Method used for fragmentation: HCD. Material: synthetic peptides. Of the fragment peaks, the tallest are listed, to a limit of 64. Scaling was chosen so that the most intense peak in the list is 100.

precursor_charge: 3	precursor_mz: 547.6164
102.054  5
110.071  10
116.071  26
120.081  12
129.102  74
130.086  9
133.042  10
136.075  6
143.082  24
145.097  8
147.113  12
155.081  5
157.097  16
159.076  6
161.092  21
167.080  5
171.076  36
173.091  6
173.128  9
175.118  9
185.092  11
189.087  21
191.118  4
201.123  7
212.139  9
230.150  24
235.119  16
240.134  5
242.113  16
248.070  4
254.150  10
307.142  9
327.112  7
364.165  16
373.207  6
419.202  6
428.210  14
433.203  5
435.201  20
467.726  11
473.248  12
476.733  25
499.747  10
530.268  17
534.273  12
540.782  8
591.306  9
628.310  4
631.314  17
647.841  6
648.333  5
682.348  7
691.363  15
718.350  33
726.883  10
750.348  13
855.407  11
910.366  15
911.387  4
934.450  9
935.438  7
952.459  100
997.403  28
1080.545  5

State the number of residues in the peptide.
Its length is 17 residues.

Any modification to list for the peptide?
No, there is none to report.

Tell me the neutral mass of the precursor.
It is 1639.827 Da, since (m/z − 1.00728) × 3 gives that value.

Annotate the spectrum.
175.118 [y1]; 473.248 [y5]; 530.268 [y6]; 631.314 [y7]; 718.350 [y8]; 855.407 [y9]; 428.210 [y9²⁺]; 952.459 [y10]; 476.733 [y10²⁺]; 1080.545 [y11]; 540.782 [y11²⁺]; 591.306 [y12²⁺]; 647.841 [y13²⁺]; 691.363 [y14²⁺]; 726.883 [y15²⁺]; 189.087 [b2]; 419.202 [y9-H2O²⁺]; 934.450 [y10-H2O]; 935.438 [y10-NH3]; 467.726 [y10-H2O²⁺]; 682.348 [y14-H2O²⁺]; 171.076 [b2-H2O]; 242.113 [b3-H2O]; 161.092 [a2]; 145.097 [internal-TA-CO]; 155.081 [internal-GP]; 159.076 [internal-AS]; 173.091 [internal-TA]; 173.128 [internal-SL-CO]; 201.123 [internal-SL]; 212.139 [internal-TK-H2O]; 230.150 [internal-TK]; 235.119 [internal-PH]; 373.207 [internal-TASL]; 110.071 [imm. H]

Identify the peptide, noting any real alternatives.
* STASLTKPHSTGPGSGR (99%)

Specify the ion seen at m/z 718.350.
The signal at m/z 718.350 corresponds to y8, namely the last 8 residues (STGPGSGR), charge 1+.